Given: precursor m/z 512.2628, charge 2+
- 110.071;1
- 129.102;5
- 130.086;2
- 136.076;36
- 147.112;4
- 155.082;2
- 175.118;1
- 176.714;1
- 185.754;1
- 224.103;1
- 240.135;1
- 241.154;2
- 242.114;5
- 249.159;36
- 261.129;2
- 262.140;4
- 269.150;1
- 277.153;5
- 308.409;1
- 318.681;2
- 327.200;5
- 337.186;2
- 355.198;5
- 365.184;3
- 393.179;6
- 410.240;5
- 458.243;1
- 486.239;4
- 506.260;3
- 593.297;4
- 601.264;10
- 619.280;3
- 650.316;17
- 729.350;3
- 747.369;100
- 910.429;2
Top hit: IYPGSLMDK (99%)
Mods: none
Elemental formula: C46H74N10O14S
Theoretical neutral mass: 1022.5107 Da
Observed mass: 1022.511 Da
Matched peaks: 147.112 [y1] | 262.140 [y2] | 393.179 [y3] | 506.260 [y4] | 593.297 [y5] | 650.316 [y6] | 747.369 [y7] | 910.429 [y8] | 277.153 [b2] | 129.102 [y1-H2O] | 130.086 [y1-NH3] | 729.350 [y7-H2O] | 365.184 [y7-H2O++] | 249.159 [a2] | 155.082 [internal PG] | 224.103 [internal PGS-H2O] | 242.114 [internal PGS] | 355.198 [internal PGSL] | 486.239 [internal PGSLM] | 601.264 [internal PGSLMD] | 136.076 [immonium Y]

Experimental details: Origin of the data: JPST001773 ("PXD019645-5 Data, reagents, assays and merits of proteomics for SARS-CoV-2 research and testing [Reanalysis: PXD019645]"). The protein sample was treated with trypsin for digestion. MS used: Orbitrap Fusion Lumos.